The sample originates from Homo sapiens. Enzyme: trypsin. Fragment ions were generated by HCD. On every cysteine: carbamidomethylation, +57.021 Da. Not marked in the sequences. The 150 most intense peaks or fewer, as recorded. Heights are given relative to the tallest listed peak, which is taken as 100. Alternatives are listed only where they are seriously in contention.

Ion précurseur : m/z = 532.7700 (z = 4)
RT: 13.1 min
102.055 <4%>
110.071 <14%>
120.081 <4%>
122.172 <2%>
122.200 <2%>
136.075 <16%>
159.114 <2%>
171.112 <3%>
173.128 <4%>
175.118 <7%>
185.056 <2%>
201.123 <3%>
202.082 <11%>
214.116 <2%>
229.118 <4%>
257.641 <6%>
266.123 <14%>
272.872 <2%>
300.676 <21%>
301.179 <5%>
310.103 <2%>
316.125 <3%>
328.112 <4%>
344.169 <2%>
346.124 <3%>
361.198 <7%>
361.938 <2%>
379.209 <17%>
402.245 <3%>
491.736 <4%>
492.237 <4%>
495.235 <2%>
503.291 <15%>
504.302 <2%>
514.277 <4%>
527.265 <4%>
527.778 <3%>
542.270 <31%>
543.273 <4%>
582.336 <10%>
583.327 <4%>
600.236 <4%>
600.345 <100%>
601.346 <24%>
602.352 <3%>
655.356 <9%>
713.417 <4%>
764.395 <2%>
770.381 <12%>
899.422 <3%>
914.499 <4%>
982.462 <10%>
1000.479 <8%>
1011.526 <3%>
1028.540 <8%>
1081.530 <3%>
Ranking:
  HQLYIDETVN(+0.98)SNIPTNLR (0.70)
  HQLYIDETVNSNIPTNLR at M+1 (0.25)
  HQLYIDETVNSN(+0.98)IPTNLR (0.05)
Source protein: Fibrinogen beta chain (FGB, P02675); Precursor neutral mass: 2127.051 Da
Marked peaks (top candidate):
600.35,y5
542.27,b4
601.35,y5 M+1
300.68,y5^2
379.21,b3
136.08,immonium Y
503.29,y4
266.12,b2
110.07,immonium H
770.38,b6
202.08,internal-SN
982.46,b8-H2O
582.34,y5-H2O
655.36,b5
1000.48,b8
361.20,b3-H2O
175.12,y1
301.18,y5^2 M+1
514.28,a4
492.24,b8-H2O^2 M+1
229.12,internal-ID
102.06,immonium E
328.11,internal-DET-H2O
543.27,b4 M+1
173.13,internal-TV-CO
491.74,b8-H2O^2
914.50,y8
1011.53,y9-H2O
899.42,b7
201.12,internal-TV
1081.53,b9-H2O
602.35,y5 M+2
402.25,y3
346.12,internal-DET